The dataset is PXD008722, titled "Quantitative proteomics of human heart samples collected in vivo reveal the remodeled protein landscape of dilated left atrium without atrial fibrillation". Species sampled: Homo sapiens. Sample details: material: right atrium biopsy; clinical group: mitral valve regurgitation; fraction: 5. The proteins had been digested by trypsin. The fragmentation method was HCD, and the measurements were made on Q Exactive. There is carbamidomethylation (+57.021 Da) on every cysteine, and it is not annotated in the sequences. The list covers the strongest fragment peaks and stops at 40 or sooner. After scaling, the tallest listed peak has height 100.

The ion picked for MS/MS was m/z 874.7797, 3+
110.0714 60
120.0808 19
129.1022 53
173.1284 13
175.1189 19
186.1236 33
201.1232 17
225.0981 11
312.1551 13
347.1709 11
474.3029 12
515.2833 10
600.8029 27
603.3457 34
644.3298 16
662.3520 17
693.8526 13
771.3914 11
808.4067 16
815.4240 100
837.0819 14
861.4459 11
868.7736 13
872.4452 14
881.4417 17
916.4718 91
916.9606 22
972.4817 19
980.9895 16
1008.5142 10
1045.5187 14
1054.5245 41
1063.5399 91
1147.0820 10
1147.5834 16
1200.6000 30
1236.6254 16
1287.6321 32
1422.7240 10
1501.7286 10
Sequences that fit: {"LSEGKFQAFLDVSHFTPDEVTVR": "confident, 99%"}
Mods: none | Formula: C119H180N30O37 | Matched intensity: 90% | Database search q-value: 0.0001 | Species: Homo sapiens
Ions assigned: 175.1189: y1, 474.3029: y4, 603.3457: y5, 815.4240: y7, 916.4718: y8, 1063.5399: y9, 1200.6000: y10, 600.8029: y10++, 1287.6321: y11, 693.8526: y12++, 1501.7286: y13, 881.4417: y15++, 916.9606: y16++, 980.9895: y17++, 1054.5245: y18++, 1147.0820: y20++, 837.0819: y22+++, 201.1232: b2, 515.2833: b5, 662.3520: b6, 861.4459: b8, 1008.5142: b9, 1236.6254: b11, 1422.7240: b13, 872.4452: y15-H2O++, 972.4817: y17-NH3++, 312.1551: b3-H2O, 771.3914: b14-H2O++, 173.1284: a2, 868.7736: p-H2O+++, 186.1236: internal GK, 225.0981: internal SH, 347.1709: internal FQA, 110.0714: immonium H, 120.0808: immonium F, 1147.5834: y20++ isotope